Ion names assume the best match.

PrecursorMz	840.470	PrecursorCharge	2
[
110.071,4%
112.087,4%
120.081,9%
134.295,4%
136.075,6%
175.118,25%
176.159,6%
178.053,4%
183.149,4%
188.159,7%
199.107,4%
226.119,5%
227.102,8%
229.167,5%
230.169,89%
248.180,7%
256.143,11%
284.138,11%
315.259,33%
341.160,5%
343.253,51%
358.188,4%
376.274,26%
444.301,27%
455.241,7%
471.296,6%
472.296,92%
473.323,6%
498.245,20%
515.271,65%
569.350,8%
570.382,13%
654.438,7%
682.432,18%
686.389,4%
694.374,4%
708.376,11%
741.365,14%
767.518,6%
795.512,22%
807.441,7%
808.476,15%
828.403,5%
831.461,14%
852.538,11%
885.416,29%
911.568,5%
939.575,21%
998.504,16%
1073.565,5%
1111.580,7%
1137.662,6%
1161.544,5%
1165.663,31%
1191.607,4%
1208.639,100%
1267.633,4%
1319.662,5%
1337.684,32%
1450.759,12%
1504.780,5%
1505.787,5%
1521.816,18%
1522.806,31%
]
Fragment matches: 112.087 = Imm-R-NH3 | 175.118 = y1+ | 199.107 = int EP-CO | 227.102 = int EP | 230.169 = cleaved tag | 256.143 = int PW-CO | 284.138 = int PW | 315.259 = a1+ | 341.160 = int PWG | 343.253 = b1+ | 444.301 = a2+ | 472.296 = b2+ | 498.245 = y4-NH3+ | 515.271 = y4+ | 569.350 = b3+ | 654.438 = a4+ | 682.432 = b4+ | 741.365 = y6+ | 767.518 = a5+ | 795.512 = b5+ | 828.403 = y7+ | 831.461 = precursor-H2O++ | 852.538 = b6+ | 885.416 = y8+ | 911.568 = a7+ | 939.575 = b7+ | 998.504 = y9+ | 1111.580 = y10+ | 1137.662 = a9+ | 1165.663 = b9+ | 1191.607 = y11-NH3+ | 1208.639 = y11+ | 1319.662 = y12-H2O+ | 1337.684 = y12+
Hits:
  [+229.1629]-LEPLLGSPEPWGR, probability 99%
Chemical formula: C75[13C]4H123N18[15N]O21 | Monoisotopic mass: 1678.9245 Da | Matched intensity: 76% | Cleavages seen: 9 of 12 | Protein's organism: Gallus gallus | Neutral mass: 1678.925 Da | Order taken from the database: P8-E9, P10-G12

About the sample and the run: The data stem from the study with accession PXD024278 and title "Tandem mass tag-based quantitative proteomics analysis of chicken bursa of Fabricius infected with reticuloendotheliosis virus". The sample material stems from Gallus gallus. Recorded for this sample: strain: specific-pathogen-free chicken; material: bursa of Fabricius; fraction: 5. Proteins were cut into peptides with trypsin. Mass spectrometer Q Exactive Plus, fragmentation HCD.